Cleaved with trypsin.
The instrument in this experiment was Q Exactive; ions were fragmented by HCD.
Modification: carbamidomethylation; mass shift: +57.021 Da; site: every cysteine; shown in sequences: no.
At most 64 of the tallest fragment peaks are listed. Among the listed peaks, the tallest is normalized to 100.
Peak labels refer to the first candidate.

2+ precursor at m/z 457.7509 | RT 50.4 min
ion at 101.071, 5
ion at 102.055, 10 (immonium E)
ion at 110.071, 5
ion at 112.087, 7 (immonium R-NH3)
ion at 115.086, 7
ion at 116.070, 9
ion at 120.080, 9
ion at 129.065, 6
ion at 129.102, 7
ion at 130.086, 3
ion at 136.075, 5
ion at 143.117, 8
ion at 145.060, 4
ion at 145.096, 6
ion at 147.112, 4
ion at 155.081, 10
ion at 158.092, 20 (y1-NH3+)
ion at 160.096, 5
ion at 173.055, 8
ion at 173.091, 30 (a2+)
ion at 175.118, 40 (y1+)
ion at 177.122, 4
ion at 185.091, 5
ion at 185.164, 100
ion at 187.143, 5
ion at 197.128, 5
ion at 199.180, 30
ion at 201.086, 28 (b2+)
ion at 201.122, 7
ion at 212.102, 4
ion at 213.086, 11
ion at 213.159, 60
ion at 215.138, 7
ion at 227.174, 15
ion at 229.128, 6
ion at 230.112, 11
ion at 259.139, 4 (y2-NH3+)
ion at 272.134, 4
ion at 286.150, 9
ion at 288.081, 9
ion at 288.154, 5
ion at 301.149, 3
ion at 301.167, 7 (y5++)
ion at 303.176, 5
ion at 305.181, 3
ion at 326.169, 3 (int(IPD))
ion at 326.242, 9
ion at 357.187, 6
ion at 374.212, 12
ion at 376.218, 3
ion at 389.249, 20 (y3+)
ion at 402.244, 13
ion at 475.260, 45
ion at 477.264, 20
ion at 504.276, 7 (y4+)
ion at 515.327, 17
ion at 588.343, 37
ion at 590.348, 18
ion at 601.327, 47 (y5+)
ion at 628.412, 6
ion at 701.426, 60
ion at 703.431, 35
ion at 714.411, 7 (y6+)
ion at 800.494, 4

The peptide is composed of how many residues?
Residue count: 8.

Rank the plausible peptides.
AEIPDLTR (confidence 0.98)
Further peaks fit a co-eluting peptide: DGDILLNR (2+, m/z 458.25): b2+ 173.06, b3+ 288.08, y3+ 402.24, y4+ 515.33, y5+ 628.41